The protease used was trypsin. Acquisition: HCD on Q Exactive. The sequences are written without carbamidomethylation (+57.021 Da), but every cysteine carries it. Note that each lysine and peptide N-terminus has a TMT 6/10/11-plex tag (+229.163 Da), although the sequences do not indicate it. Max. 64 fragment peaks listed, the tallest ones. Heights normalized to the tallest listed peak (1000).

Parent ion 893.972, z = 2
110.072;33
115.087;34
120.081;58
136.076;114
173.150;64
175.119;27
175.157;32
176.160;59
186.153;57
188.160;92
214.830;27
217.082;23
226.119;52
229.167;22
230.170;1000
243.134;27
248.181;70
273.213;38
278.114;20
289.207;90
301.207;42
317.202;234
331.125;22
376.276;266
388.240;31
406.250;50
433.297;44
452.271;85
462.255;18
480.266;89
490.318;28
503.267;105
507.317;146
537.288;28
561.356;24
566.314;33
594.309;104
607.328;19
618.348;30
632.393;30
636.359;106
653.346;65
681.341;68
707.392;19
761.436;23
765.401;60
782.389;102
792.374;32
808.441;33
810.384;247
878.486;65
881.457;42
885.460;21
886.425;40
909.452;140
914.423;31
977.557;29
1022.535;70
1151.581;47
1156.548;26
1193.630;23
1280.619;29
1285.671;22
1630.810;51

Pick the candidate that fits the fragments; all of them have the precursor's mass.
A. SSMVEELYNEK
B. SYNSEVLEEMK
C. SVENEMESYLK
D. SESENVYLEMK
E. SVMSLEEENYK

B, peptide SYNSEVLEEMK. b and y ions that find a matching peak: 2 for A, 16 for B, 2 for C, 6 for D and 2 for E.

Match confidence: firm
Labelled peaks: 376.276: y1, 507.317: y2, 636.359: y3, 765.401: y4, 878.486: y5, 977.557: y6, 1193.630: y8, 317.202: b1, 480.266: b2, 594.309: b3, 681.341: b4, 810.384: b5, 909.452: b6, 1022.535: b7, 1151.581: b8, 1280.619: b9, 618.348: y3-18, 462.255: b2-18, 792.374: b5-18, 289.207: a1, 452.271: a2, 566.314: a3, 653.346: a4, 782.389: a5, 881.457: a6, 885.460: precursor-17(2+), 217.082: int SE, 243.134: int LE, 278.114: int YN, 331.125: int NSE, 136.076: immonium Y, 230.170: intact tag